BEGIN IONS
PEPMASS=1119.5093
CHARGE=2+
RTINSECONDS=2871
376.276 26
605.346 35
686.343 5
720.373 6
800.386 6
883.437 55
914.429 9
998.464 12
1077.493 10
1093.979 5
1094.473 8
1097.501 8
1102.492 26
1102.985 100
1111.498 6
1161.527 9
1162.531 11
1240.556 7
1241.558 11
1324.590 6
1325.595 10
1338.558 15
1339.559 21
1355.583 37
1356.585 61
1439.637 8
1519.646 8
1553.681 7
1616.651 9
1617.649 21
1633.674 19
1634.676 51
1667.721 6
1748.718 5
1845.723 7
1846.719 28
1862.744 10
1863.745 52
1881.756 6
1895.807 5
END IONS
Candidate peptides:
  [TMT6plex]-NNNNNNYYDYDNDK[TMT6plex], very strong, 99%
PTMs: a TMT 6/10/11-plex tag on the N-terminus and a TMT 6/10/11-plex tag on K14; Elemental formula: C89[13C]8H138N24[15N]2O35; Monoisotopic mass: 2237.0027 Da; Error: +0.6 ppm; Intensity explained: 52%; Bond coverage: 9 of 13; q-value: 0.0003; Protein: Oocyst capsule protein (PF3D7_0419400, Q8I1P3); Organism: Plasmodium falciparum; Measured neutral mass: 2237.004 Da; Order taken from the database: N1-N4, N12-D13
Marked peaks: b9 iso1 (1356.585), y5 (883.437), b9 (1355.583), y3 (605.346), y1 (376.276), b9-NH3 iso1 (1339.559), b11 (1633.674), b9-NH3 (1338.558), y6 (998.464), b8 iso1 (1241.558), y7 iso1 (1162.531), b7 (1077.493), b13 (1862.744), y7 (1161.527), b6 (914.429), b11-NH3 (1616.651), b8 (1240.556), b13-NH3 (1845.723), b5 (800.386), y8 (1324.590), y4 (720.373), b4 (686.343)

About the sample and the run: Sample from Plasmodium falciparum 3D7. Sample details: strain: 3D7 DiCre PP7-HA:loxP; material: schizonts (saponin-lysed parasite pellet); medium: RPMI 1640 with Albumax II in human erythrocytes; extract: SMOAC phosphopeptide enrichment, basic reversed-phase fractionation; tmt channels: vehicle (DMSO) vs rapamycin-induced PP7 disruption, 5 each; fraction: fraction 4. The proteins had been digested by trypsin. Setup: Orbitrap Eclipse, CID.